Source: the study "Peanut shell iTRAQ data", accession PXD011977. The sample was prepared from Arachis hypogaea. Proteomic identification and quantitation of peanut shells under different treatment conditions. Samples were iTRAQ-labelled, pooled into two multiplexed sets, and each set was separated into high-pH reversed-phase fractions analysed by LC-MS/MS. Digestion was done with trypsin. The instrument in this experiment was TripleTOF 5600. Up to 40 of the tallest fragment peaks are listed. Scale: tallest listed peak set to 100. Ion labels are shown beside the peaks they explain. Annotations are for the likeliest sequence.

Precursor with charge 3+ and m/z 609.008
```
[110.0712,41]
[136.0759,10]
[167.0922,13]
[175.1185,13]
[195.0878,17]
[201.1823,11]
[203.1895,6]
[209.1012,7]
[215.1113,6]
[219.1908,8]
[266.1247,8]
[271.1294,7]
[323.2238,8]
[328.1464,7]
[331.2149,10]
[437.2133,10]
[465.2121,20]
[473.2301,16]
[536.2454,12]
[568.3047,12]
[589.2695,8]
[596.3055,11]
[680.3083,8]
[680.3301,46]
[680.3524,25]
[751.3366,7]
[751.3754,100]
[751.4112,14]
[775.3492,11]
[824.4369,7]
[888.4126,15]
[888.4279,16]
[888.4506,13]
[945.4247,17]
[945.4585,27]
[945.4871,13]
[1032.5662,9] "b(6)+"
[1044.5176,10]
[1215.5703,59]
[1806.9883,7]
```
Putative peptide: (itraq8)-LREEAEVENK(itraq8)
Chance of being right: 60%
Could also be: other (40%)